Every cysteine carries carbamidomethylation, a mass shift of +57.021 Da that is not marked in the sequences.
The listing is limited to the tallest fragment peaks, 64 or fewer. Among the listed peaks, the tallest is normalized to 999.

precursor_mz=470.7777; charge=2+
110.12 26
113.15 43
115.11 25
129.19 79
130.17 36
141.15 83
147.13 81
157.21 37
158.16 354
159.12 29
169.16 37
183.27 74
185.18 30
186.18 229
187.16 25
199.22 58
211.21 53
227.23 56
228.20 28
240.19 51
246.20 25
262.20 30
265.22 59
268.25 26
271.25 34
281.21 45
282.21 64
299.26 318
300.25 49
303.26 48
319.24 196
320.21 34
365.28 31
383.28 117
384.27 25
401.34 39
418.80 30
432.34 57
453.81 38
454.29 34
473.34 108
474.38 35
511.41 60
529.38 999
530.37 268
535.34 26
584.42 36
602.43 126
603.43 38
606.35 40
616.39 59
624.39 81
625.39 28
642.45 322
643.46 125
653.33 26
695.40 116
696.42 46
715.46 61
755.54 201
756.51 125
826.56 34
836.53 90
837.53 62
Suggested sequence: NALIPIGDK 0.99
Elemental formula: C42H73N11O13
Explained intensity: 65%
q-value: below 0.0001
Source protein: Uncharacterized protein (Nmar_1397, A9A3N1)
Protein positions: 116-124
Species: Nitrosopumilus maritimus
Precursor neutral mass: 939.541 Da
Stretches of unproven order: none
Marked peaks: [(129.19, "y1-18"), (147.13, "y1"), (158.16, "a2"), (169.16, "b2-17"), (186.18, "b2"), (262.20, "y2"), (265.22, "y5^2+"), (271.25, "a3"), (281.21, "b3-18"), (282.21, "b3-17"), (299.26, "b3"), (319.24, "y3"), (432.34, "y4"), (511.41, "y5-18"), (529.38, "y5"), (530.37, "y5 13C"), (624.39, "y6-18"), (642.45, "y6"), (643.46, "y6 13C"), (755.54, "y7"), (756.51, "y7 13C"), (826.56, "y8")]

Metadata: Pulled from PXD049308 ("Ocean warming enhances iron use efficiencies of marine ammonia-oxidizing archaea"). Sample from Nitrosopumilus maritimus SCM1. Experimental condition: strain: SCM1; material: whole cells; medium: trace metal clean medium with 1 mM ammonia. Proteolytic enzyme: trypsin. Which instrument? Orbitrap Fusion. Fragment tolerance: 0.5 m/z.